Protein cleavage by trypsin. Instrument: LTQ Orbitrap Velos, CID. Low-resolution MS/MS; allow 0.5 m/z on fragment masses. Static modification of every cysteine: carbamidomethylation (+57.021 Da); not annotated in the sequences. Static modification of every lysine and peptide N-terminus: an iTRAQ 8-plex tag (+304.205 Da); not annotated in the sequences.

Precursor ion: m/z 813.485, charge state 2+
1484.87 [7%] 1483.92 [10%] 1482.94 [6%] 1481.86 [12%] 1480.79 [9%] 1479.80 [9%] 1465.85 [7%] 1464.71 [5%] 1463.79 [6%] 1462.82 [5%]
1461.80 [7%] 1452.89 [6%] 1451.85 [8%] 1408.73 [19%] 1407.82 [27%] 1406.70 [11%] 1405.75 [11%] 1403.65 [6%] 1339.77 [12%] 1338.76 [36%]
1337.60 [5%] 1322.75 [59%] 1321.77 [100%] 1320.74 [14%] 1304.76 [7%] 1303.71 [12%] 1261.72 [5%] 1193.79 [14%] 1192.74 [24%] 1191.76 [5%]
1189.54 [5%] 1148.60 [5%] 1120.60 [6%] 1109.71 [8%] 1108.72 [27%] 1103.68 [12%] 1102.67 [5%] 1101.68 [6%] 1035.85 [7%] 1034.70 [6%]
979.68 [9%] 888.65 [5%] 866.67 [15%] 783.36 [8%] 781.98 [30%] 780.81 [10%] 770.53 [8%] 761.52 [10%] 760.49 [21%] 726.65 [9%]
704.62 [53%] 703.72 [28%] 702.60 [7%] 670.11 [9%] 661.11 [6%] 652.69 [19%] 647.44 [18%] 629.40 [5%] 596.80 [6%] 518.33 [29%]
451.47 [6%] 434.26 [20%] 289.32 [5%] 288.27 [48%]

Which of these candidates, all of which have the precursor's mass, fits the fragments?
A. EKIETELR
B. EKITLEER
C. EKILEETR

A: EKIETELR. Matched b and y ions per candidate: 14 for A, 11 for B and 9 for C.

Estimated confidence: 99%
Labelled peaks: 288.27: y2 | 518.33: y4 | 647.44: y5 | 760.49: y6 | 1192.74: y7 | 434.26: b1 | 866.67: b2 | 979.68: b3 | 1108.72: b4 | 1338.76: b6 | 670.11: b6^2+ | 1451.85: b7 | 726.65: b7^2+ | 629.40: y5-H2O | 1191.76: b5-H2O | 1320.74: b6-H2O | 1321.77: b6-NH3 | 761.52: y6 M+1 | 1109.71: b4 M+1 | 1193.79: y7 M+1 | 1322.75: b6-NH3 M+1 | 1339.77: b6 M+1 | 1452.89: b7 M+1